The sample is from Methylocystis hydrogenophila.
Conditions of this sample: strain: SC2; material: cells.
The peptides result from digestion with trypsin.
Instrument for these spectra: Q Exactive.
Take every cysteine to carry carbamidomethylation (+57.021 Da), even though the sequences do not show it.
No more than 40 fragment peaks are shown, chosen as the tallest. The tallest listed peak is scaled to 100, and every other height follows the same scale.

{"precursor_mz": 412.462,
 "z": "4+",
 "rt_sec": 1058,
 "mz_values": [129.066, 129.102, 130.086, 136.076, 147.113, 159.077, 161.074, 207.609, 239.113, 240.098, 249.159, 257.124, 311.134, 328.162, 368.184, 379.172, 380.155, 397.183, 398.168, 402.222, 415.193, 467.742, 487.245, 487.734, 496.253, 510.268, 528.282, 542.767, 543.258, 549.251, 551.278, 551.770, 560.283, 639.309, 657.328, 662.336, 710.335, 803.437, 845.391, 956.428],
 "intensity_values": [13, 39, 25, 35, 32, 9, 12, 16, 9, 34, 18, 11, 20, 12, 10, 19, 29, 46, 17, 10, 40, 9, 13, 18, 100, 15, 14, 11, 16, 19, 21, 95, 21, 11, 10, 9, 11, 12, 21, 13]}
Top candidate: QQASIQGMEERNKK - secure
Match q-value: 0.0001
Order not fixed by the main ion series: E9-K13
Interpreted peaks:
- 496.253: y8^2
- 551.770: y9-NH3^2
- 397.183: b4-H2O
- 415.193: b4
- 129.102: y1-H2O
- 240.098: b2-NH3
- 147.113: y1
- 130.086: y1-NH3
- 551.278: y9-H2O^2
- 560.283: y9^2
- 311.134: b3-NH3
- 398.168: b4-NH3
- 510.268: b5-H2O
- 528.282: b5
- 487.245: y8-H2O^2
- 803.437: y6
- 328.162: b3
- 257.124: b2
- 639.309: b6-NH3
- 402.222: y6^2
- 467.742: y7^2
- 159.077: internal AS
- 239.113: b2-H2O